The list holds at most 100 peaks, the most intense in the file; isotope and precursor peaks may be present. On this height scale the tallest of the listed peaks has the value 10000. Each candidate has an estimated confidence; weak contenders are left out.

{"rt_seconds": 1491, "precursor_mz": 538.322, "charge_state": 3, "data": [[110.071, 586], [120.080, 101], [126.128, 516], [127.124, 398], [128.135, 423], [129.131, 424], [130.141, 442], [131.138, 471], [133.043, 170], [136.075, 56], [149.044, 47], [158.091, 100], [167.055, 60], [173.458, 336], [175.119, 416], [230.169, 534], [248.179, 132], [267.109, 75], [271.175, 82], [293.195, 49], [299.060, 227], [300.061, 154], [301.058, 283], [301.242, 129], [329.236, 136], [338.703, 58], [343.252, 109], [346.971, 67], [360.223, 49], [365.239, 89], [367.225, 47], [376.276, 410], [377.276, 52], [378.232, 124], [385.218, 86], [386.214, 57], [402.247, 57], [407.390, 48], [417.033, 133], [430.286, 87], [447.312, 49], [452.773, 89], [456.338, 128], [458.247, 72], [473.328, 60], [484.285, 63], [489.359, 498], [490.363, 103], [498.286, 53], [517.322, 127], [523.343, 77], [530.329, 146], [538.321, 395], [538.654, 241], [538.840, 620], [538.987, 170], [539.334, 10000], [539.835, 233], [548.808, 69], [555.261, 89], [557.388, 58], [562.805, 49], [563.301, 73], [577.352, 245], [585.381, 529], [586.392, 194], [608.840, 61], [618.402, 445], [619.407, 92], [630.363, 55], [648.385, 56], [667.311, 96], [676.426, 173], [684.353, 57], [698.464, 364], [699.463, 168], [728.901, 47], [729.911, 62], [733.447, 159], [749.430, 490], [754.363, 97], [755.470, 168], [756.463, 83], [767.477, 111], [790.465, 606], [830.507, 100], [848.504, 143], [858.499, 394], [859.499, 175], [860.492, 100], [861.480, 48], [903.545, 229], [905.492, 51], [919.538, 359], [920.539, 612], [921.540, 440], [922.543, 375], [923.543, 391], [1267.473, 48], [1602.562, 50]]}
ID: (+229.16)-IIEIC(+57.02)HELK(+229.16)
Confidence: high
Modified residues: a TMT 6/10/11-plex tag on the N-terminus, carbamidomethylation on C5 and a TMT 6/10/11-plex tag on K9; Formula: C67[13C]8H127N15[15N]2O19S; Monoisotopic mass: 1611.9424 Da; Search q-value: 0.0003; Measured neutral mass: 1611.944 Da; Residues whose order the peaks leave open: none
Ion assignments: 110.071 (imm(H)); 126.128 (reporter ion); 127.124 (reporter ion); 128.135 (reporter ion); 129.131 (reporter ion); 130.141 (reporter ion); 131.138 (reporter ion); 133.043 (imm(C(cam))); 230.169 (cleaved tag); 343.252 (b1); 376.276 (y1); 377.276 (y1 isotope); 378.232 (y4 2+); 456.338 (b2); 458.247 (y5 2+); 489.359 (y2); 490.363 (y2 isotope); 498.286 (b6 2+); 538.321 (precursor 3+); 538.654 (precursor 3+ isotope); 538.987 (precursor 3+ 2nd isotope); 557.388 (a3); 562.805 (b7 2+); 585.381 (b3); 618.402 (y3); 619.407 (y3 isotope); 698.464 (b4); 699.463 (b4 isotope); 755.470 (y4); 858.499 (b5); 859.499 (b5 isotope)

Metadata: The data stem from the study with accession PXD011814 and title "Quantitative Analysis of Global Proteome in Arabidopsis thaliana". Organism: Arabidopsis thaliana. Recorded for this sample: material: seedling. Protein digestion was performed with trypsin. Setup: Q Exactive, HCD.